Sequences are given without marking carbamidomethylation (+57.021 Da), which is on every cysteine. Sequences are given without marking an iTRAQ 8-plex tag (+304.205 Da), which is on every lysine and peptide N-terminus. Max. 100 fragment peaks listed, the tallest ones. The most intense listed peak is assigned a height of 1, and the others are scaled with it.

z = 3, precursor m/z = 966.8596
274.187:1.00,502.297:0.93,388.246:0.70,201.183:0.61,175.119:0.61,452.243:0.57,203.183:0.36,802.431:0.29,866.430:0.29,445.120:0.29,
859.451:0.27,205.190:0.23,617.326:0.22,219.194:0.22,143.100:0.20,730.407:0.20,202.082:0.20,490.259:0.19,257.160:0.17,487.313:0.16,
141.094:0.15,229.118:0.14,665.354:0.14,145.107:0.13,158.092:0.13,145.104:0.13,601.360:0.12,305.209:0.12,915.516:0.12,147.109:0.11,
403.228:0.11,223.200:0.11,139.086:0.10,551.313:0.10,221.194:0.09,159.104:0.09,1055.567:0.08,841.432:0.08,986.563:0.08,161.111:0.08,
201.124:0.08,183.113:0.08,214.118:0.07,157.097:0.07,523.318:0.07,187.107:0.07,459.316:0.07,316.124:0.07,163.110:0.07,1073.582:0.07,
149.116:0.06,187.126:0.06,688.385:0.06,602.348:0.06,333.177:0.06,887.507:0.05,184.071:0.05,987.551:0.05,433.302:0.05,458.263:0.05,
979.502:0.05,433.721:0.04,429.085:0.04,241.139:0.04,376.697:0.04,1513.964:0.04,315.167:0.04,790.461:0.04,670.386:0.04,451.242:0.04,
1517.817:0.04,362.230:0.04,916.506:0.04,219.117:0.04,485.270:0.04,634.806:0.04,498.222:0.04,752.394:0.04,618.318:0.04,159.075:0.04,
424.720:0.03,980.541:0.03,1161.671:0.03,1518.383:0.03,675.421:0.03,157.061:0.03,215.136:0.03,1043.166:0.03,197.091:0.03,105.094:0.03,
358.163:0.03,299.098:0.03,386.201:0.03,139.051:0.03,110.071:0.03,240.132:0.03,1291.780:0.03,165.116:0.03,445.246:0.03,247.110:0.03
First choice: M(+15.99)VNSNLASVEELKEIDVEVR
Confidence: very high, 99%
Mods: oxidation on M1
Molecular formula: C110[13C]14H212N32[15N]2O42S
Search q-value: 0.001
Measured neutral mass: 2897.557 Da
Peak labels: y1-17 = 158.092; internal AS = 159.075; y1 = 175.119; internal NS-18 = 184.071; internal SV = 187.107; internal VE-28 = 201.124; internal NS = 202.082; internal VN = 214.118; internal VE = 229.118; y2-17 = 257.160; y2 = 274.187; cleaved tag = 305.209; internal SNL = 315.167; internal NSN = 316.124; internal VEE = 358.163; y3-17 = 386.201; y3 = 403.228; b1 = 452.243; y4-17 = 485.270; b2-64 = 487.313; y4 = 502.297; a2 = 523.318; b2 = 551.313; b3-64 = 601.360; y5 = 617.326; y5 iso1 = 618.318; b3 = 665.354; b4-64 = 688.385; y6 = 730.407; b4 = 752.394; internal KEID = 790.461; b5-64 = 802.431; y7-18 = 841.432; y7 = 859.451; b5 = 866.430; b6-64 = 915.516; y13-17^2+ = 916.506; b6 = 979.502; b7-64 = 986.563; b7-64 iso1 = 987.551; b8-64 = 1073.582

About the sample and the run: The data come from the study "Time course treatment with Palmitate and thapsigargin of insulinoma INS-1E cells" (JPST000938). The biological source of the sample is Rattus rattus. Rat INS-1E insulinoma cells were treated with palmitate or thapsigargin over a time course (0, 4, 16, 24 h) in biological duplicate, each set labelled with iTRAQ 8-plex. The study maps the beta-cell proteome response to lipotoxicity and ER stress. Sample conditions: material: INS-1E insulinoma cells; strain: INS-1E. The digestion used trypsin. Instrument = LTQ Orbitrap Velos; fragmentation = HCD.